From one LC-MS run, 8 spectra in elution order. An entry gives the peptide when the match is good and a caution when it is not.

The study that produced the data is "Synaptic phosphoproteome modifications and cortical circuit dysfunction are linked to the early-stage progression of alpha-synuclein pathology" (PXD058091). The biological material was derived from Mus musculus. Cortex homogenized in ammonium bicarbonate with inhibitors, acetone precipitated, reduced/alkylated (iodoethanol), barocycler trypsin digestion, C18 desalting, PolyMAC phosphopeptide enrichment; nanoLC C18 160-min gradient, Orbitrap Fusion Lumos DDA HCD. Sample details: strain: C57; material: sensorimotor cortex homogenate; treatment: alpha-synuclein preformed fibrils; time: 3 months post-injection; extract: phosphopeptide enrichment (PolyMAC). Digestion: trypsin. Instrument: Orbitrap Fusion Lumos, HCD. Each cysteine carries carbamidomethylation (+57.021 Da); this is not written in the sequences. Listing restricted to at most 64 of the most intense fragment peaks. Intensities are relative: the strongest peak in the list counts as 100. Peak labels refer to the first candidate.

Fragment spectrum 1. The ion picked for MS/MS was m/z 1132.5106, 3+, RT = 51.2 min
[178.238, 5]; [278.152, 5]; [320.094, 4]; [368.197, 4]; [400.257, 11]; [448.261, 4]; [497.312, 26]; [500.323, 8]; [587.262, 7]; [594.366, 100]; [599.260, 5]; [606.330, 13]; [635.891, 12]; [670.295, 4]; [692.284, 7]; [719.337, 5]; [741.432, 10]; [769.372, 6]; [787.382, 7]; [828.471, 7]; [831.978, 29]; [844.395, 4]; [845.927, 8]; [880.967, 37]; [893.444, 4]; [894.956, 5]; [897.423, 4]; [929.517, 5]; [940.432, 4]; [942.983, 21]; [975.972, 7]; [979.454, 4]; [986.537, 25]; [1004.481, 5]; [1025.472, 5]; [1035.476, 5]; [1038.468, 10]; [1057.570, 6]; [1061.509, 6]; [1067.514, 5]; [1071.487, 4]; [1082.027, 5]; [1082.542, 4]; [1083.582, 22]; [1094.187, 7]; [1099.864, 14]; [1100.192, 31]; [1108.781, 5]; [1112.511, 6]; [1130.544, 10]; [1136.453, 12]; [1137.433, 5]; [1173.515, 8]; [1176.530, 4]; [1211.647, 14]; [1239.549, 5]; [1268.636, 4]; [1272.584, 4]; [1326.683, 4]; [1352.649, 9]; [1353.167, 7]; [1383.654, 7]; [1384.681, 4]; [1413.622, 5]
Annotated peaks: {"368.197": "b5-H2O", "400.257": "y4", "448.261": "internal PPPGV", "497.312": "y5", "594.366": "y6", "606.330": "y13^2", "670.295": "b9-H2O", "741.432": "y7", "769.372": "b10-H2O", "787.382": "b10", "828.471": "y8", "844.395": "b11", "897.423": "b12-H2O", "929.517": "y9", "975.972": "y24-H3PO4^2", "986.537": "y10", "1004.481": "y25-H3PO4^2", "1057.570": "y11", "1061.509": "y27-H3PO4^2", "1071.487": "b14-H2O", "1099.864": "prec-H3PO4^3", "1100.192": "prec-H3PO4^3 13C", "1176.530": "b15", "1211.647": "y13", "1272.584": "b17-H2O"}
Proposed peptide: ASVGAMGGGVGASSSGGGPS[Phospho]GSGGGGSGGPGAGTSFPPPGVK, probability 90%
Order not shown by the fragments: A1-V10, A12-S15, G16-G29, P30-G31, P39-K42

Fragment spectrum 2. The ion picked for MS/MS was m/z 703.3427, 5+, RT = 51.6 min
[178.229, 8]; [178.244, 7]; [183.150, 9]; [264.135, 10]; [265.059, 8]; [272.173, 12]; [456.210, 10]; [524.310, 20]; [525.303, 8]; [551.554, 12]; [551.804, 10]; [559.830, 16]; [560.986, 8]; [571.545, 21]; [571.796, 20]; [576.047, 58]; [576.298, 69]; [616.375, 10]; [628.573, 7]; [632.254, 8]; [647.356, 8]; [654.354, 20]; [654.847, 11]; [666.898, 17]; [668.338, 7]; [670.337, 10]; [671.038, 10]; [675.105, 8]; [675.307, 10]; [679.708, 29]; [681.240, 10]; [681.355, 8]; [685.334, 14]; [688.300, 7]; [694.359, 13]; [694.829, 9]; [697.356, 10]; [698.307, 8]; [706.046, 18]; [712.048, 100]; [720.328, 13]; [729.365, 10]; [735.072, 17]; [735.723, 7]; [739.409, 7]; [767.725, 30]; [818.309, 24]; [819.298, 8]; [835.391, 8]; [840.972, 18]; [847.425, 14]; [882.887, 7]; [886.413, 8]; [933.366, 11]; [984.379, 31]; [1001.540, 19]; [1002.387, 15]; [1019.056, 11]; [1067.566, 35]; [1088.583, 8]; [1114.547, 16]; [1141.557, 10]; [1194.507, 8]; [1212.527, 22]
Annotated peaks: {"272.173": "y2", "524.310": "y10^2", "559.830": "y11^2", "560.986": "y16^3", "616.375": "y12^2", "647.356": "y19^3", "666.898": "y13^2", "679.708": "y20^3", "720.328": "b7-H3PO4", "767.725": "y22^3", "818.309": "b7", "840.972": "y16^2", "984.379": "b9-H2O", "1002.387": "b9", "1019.056": "y20^2", "1114.547": "b11-H3PO4", "1194.507": "b11-H2O", "1212.527": "b11"}
Proposed peptide: TPS[Phospho]PPEEPSPLPS[Phospho]PTASPNHTLAPASPAPVRPR, probability 35%; alternatively T[Phospho]PSPPEEPSPLPS[Phospho]PTASPNHTLAPASPAPVRPR, probability 25%; alternatively TPSPPEEPS[Phospho]PLPS[Phospho]PTASPNHTLAPASPAPVRPR, probability 5%; alternatively TPS[Phospho]PPEEPS[Phospho]PLPSPTASPNHTLAPASPAPVRPR, probability 5%
Localization is not certain.

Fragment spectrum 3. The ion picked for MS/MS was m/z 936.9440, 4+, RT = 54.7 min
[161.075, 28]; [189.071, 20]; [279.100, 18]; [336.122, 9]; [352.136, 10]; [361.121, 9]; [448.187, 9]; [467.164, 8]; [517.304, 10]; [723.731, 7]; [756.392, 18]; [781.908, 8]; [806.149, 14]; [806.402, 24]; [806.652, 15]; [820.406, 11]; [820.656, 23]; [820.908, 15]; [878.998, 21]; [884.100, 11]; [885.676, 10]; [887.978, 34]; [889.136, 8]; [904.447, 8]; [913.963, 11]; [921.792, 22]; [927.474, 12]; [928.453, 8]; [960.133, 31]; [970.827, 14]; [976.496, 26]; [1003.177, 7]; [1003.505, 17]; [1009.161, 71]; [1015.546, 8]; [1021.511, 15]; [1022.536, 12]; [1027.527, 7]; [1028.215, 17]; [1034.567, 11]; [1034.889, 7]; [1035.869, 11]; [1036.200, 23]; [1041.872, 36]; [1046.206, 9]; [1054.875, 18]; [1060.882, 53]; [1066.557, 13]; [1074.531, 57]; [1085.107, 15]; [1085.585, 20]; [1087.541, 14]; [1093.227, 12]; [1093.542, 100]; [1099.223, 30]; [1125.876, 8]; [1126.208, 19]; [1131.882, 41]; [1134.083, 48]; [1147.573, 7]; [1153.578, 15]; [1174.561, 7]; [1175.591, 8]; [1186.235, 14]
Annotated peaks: {"161.075": "a2", "189.071": "b2", "279.100": "internal YD", "336.122": "internal YDG", "352.136": "b3", "467.164": "b4", "517.304": "y9^2", "756.392": "y22^3", "820.908": "y15-H2O^2", "884.100": "y25^3", "913.963": "y17^2", "921.792": "y26^3", "960.133": "y27^3", "1009.161": "y28^3", "1021.511": "y20^2", "1074.531": "y30^3", "1093.542": "y31^3", "1131.882": "y32^3", "1134.083": "y22^2", "1186.235": "y33^3"}
Proposed peptide: GMYDGPVFDLTTT[Phospho]PKGGTPAGSTRGS[Phospho]PTRPNPPVR, probability 40%; alternatively GMYDGPVFDLT[Phospho]TTPKGGTPAGSTRGS[Phospho]PTRPNPPVR, probability 15%; alternatively GMYDGPVFDLTTT[Phospho]PKGGTPAGS[Phospho]TRGSPTRPNPPVR, probability 10%; alternatively GMYDGPVFDLTTT[Phospho]PKGGTPAGST[Phospho]RGSPTRPNPPVR, probability 5%
Localization is not certain.

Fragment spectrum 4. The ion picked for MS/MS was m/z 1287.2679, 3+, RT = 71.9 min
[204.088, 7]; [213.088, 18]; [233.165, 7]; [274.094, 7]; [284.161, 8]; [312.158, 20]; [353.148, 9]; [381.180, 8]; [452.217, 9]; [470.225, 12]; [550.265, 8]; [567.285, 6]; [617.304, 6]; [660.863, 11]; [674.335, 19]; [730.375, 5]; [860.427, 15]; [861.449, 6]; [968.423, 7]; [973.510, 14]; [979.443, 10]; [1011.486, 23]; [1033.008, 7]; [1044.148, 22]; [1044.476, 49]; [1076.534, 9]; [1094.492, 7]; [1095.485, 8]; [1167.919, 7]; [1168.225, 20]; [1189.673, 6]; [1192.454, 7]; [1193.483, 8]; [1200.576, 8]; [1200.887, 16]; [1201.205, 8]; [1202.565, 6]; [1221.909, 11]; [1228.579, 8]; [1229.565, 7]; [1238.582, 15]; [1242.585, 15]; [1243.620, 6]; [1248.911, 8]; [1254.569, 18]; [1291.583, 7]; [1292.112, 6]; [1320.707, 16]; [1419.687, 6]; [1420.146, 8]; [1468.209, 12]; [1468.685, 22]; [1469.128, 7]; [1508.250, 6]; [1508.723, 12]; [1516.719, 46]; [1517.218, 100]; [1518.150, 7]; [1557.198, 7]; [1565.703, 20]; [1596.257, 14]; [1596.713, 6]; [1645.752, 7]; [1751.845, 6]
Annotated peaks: {"233.165": "a2", "284.161": "internal SVP", "312.158": "internal PDV", "470.225": "internal PDVSA", "660.863": "y11^2", "674.335": "y5", "730.375": "b7", "860.427": "y7", "973.510": "y8", "1033.008": "y20^2", "1320.707": "y11", "1516.719": "y29-H3PO4^2", "1517.218": "y29-H3PO4^2 13C", "1557.198": "y29-NH3^2", "1565.703": "y29^2"}
Proposed peptide: FLPDVSAPPPEEPHS[Phospho]DSEGAGSGAQPHLLSVPELCR, probability 75%; alternatively FLPDVSAPPPEEPHSDSEGAGS[Phospho]GAQPHLLSVPELCR, probability 5%; alternatively FLPDVSAPPPEEPHSDS[Phospho]EGAGSGAQPHLLSVPELCR, probability 5%
Localization is not certain.
Species: Mus musculus

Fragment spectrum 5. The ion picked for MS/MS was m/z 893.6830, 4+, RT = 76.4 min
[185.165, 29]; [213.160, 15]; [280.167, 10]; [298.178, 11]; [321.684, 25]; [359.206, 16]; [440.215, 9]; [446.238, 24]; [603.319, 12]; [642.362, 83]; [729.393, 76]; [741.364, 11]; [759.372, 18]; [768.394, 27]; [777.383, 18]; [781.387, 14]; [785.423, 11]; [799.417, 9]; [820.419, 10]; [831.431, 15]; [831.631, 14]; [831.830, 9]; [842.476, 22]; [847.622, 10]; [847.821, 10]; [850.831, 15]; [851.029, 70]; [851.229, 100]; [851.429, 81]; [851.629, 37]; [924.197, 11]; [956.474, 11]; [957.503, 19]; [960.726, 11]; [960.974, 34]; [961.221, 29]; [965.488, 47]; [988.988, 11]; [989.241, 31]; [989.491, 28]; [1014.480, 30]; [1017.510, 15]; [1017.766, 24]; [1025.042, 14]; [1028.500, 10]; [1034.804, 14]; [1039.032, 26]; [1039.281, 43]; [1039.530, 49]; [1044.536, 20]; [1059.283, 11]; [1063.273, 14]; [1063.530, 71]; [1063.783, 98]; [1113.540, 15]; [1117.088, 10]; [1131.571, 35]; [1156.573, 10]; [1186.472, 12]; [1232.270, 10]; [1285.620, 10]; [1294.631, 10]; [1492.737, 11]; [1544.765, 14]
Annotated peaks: {"280.167": "internal ISP-H2O", "298.178": "internal ISP", "321.684": "y6^2", "359.206": "y3", "440.215": "internal PVQD", "446.238": "y4", "603.319": "internal PGLYTA", "642.362": "y6", "729.393": "y7", "759.372": "b8-H2O", "777.383": "b8", "781.387": "y15-H3PO4^2", "842.476": "y8", "957.503": "y9", "965.488": "y19-H3PO4^2", "1014.480": "y19^2", "1044.536": "y10", "1131.571": "y11", "1285.620": "b13-H2O", "1294.631": "y12", "1492.737": "y14", "1544.765": "b15"}
Proposed peptide: SSPGLYTAPVQDSLQPTAVS[Phospho]PTYSSDISPVSPSR, probability 85%
Species: Mus musculus
Order not shown by the fragments: S1-A8, P9-Q15, P16-S20, P21-T22, P29-V30, P32-R34

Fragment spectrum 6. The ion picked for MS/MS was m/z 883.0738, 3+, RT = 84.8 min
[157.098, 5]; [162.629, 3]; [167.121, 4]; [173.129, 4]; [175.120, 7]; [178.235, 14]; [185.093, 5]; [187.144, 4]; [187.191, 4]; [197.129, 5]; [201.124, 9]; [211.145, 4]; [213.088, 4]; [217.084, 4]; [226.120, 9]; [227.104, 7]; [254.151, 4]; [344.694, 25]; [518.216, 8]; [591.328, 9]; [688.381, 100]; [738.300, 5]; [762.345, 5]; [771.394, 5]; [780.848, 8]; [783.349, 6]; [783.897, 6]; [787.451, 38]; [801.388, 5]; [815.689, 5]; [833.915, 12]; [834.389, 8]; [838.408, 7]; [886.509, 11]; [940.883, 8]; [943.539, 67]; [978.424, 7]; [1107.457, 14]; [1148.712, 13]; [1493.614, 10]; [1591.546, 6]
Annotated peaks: {"157.098": "internal GV", "173.129": "a2", "175.120": "y1", "197.129": "internal VP", "201.124": "b2", "254.151": "internal PVG", "344.694": "y6^2", "518.216": "b5", "591.328": "y5", "688.381": "y6", "787.451": "y7", "943.539": "y9", "1107.457": "b10-H3PO4"}
Proposed peptide: ISDSDIS[Phospho]DYEVDDGIGVVPPVGYR, probability 80%; alternatively ISDS[Phospho]DISDYEVDDGIGVVPPVGYR, probability 10%
Localization is not certain.
Species: Mus musculus

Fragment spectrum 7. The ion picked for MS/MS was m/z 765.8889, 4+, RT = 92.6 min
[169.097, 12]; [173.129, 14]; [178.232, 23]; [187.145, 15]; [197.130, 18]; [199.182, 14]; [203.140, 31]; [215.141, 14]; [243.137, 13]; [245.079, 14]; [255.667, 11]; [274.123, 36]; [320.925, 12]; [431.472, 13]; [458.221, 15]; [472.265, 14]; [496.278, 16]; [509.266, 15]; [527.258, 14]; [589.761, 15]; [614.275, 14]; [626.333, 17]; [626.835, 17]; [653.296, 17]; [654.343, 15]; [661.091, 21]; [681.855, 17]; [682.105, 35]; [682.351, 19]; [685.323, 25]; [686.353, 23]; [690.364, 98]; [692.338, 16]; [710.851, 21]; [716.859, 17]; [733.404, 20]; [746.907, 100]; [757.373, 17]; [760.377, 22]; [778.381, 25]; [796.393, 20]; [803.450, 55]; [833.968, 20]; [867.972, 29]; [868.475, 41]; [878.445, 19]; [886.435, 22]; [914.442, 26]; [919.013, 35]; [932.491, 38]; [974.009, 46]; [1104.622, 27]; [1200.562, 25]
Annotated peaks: {"187.145": "internal TI-CO", "197.130": "internal TI-H2O", "203.140": "y2", "215.141": "internal TI", "274.123": "b2", "496.278": "b8^2", "626.333": "b10^2", "626.835": "b10^2 13C", "681.855": "b11-NH3^2", "682.351": "b11-NH3^2 13C", "690.364": "b11^2", "746.907": "b12^2", "803.450": "b13^2", "867.972": "b14^2", "868.475": "b14^2 13C", "932.491": "b15^2", "974.009": "b16-H3PO4^2", "1104.622": "b9", "1200.562": "b19^2"}
Proposed peptide: ICKPLHELIM[Oxidation]QLLEET[Phospho]PEEKQTTIA, probability 75%; alternatively ICKPLHELIM[Oxidation]QLLEETPEEKQT[Phospho]TIA, probability 10%; alternatively ICKPLHELIM[Oxidation]QLLEETPEEKQTT[Phospho]IA, probability 10%
Localization is not certain.
Species: Mus musculus

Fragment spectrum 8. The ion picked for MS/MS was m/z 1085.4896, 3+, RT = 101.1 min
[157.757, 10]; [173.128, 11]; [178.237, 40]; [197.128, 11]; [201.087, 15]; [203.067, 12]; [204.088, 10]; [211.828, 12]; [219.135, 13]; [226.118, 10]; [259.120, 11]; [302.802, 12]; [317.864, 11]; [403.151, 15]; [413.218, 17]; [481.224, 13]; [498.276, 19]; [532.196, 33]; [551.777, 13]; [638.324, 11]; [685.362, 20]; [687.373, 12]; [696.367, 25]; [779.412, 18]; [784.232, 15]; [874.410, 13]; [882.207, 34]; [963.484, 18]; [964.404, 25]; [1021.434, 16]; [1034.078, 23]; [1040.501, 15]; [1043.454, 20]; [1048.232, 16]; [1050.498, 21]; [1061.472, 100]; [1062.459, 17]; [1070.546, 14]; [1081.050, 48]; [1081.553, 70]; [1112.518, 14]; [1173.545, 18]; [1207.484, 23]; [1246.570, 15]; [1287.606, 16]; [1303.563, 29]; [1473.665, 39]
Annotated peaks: {"201.087": "internal AE", "203.067": "b2", "219.135": "y2", "226.118": "internal QP", "403.151": "b4", "413.218": "internal GLNQ", "498.276": "y5", "532.196": "b5", "696.367": "y7", "779.412": "y8-H3PO4", "963.484": "y10-H3PO4", "964.404": "b9", "1043.454": "y10-H2O", "1061.472": "y10", "1207.484": "b11", "1246.570": "y23-NH3^2", "1303.563": "y12", "1473.665": "y14"}
Proposed peptide: SDAEEVDFAGWLCSTIGLNQPST[Phospho]PTHAASI, probability 85%; alternatively SDAEEVDFAGWLCSTIGLNQPS[Phospho]TPTHAASI, probability 5%
Localization is not certain.
Species: Mus musculus
Order not shown by the fragments: S1-D2, A3-E4, V6-A9, G10-W11, L12-I16, G17-L18, N19-Q20, P21-T23, P24-T25, H26-A28, S29-I30